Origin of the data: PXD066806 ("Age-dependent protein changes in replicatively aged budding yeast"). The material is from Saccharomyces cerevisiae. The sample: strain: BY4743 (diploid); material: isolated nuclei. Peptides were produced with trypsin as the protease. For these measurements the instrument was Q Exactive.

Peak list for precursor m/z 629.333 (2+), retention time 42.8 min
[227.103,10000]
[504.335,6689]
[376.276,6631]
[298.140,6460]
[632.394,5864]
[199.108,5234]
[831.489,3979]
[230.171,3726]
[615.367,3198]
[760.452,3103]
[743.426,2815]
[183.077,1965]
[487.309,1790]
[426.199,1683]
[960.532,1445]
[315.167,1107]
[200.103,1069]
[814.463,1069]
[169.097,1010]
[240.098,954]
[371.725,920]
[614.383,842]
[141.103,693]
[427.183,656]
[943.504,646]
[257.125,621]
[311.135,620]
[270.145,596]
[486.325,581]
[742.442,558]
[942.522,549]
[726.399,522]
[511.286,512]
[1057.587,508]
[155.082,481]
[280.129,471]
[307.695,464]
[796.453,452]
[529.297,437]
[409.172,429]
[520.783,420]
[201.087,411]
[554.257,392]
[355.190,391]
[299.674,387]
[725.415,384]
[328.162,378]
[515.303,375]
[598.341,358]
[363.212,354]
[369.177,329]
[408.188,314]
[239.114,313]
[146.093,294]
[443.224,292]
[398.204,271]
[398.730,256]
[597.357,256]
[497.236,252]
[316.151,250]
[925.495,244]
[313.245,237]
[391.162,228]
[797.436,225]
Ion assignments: 376.276 (y1 +K(+229.16)); 504.335 (y2 +Q); 632.394 (y3 +Q); 760.452 (y4 +Q); 831.489 (y5 +A); 960.532 (y6 +E); 1057.587 (y7 +P); 529.297 (y7²⁺); 201.087 (b2 +(+42.01)-SA); 298.140 (b3 +P); 427.183 (b4 +E); 486.325 (y2-H2O); 487.309 (y2-NH3); 614.383 (y3-H2O); 615.367 (y3-NH3); 742.442 (y4-H2O); 743.426 (y4-NH3); 814.463 (y5-NH3); 942.522 (y6-H2O); 943.504 (y6-NH3); 520.783 (y7-NH3²⁺); 183.077 (b2-H2O); 280.129 (b3-H2O); 409.172 (b4-H2O); 270.145 (a3); 141.103 (AP-CO internal); 169.097 (AP internal); 199.108 (PE-CO internal); 200.103 (AQ internal); 227.103 (PE internal); 257.125 (QQ internal); 328.162 (AQQ internal); 369.177 (APEA internal); 426.199 (PEAQ internal); 554.257 (PEAQQ internal); 230.171 (cleaved tag)
Call: (+42.01)-SAPEAQQQK(+229.16), probability 0.99
Explained intensity: 87% | Cleavages seen: 7 of 8 | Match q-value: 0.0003